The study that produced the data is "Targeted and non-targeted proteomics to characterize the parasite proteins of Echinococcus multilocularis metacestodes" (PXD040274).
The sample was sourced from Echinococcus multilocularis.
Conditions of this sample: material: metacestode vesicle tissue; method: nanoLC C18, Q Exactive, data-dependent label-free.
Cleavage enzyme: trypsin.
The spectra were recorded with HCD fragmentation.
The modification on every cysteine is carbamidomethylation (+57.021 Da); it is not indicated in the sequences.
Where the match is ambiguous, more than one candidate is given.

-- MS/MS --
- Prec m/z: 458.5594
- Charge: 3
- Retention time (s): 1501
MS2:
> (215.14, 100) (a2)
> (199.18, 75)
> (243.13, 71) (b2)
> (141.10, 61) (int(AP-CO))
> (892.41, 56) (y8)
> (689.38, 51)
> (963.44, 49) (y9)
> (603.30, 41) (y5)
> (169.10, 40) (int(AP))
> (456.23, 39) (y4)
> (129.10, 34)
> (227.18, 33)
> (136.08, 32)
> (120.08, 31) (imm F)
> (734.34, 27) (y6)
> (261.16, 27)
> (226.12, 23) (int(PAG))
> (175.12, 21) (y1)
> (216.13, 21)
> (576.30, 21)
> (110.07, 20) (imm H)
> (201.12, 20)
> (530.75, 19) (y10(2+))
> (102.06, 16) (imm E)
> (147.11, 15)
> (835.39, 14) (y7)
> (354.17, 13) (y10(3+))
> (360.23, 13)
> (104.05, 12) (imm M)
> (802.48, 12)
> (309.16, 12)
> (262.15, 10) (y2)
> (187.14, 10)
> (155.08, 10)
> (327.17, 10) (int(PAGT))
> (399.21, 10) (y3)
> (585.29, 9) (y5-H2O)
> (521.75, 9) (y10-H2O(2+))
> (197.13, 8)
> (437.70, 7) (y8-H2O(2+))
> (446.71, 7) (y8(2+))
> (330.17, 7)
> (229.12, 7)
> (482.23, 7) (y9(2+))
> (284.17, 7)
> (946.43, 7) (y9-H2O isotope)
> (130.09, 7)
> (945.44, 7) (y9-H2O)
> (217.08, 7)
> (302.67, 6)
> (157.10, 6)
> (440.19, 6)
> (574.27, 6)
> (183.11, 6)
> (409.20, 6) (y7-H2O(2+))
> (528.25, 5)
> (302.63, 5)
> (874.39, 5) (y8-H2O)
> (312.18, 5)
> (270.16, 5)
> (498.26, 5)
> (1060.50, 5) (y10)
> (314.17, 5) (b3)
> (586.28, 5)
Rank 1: LEAPAGTMFGHSR (99%)
Mods: none
Molecular formula: C59H92N18O18S
Theoretical neutral mass: 1372.6558 Da
Precursor mass error: +0.4 ppm
Cleavages seen: 11 of 12
Taxon: Echinococcus multilocularis
Measured neutral mass: 1372.656 Da